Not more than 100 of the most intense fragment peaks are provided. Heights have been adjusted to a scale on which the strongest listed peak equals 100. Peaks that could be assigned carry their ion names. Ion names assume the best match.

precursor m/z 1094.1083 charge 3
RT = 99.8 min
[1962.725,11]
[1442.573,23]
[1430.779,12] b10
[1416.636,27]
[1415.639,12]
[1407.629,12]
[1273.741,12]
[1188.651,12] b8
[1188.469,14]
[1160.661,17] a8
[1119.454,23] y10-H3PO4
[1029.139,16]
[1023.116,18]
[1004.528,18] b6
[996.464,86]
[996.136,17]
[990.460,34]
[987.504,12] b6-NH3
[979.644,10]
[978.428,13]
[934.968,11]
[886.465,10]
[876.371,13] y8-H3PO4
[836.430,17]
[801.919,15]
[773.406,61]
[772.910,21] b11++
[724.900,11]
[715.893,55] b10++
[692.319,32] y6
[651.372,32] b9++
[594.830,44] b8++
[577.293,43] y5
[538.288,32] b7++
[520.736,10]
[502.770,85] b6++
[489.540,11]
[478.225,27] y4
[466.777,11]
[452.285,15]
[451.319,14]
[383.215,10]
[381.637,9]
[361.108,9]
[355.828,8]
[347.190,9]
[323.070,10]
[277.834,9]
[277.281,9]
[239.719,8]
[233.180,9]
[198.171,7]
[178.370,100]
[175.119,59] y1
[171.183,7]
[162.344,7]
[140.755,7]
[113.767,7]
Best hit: [+304.2071]-GIREEDALLENGS[+79.9663]QS[+79.9663]NES[+79.9663]DDVSTDR [95%]
Calculated mass: 3279.3179 Da | Intensity explained: 43% | Bond coverage: 10 of 24 | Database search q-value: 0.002 | Neutral mass: 3279.303 Da | Order not fixed by the main ion series: G1-D6, G12-D19, S22-D24

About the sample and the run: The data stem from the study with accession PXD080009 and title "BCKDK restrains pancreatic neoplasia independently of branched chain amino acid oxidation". Organism: Mus musculus. Sample conditions: material: pancreas tissue; extract: phosphopeptide enrichment (Fe-NTA). Proteins were cut into peptides with trypsin. Mass spectrometer: Orbitrap Fusion Lumos. Fragmentation method: HCD.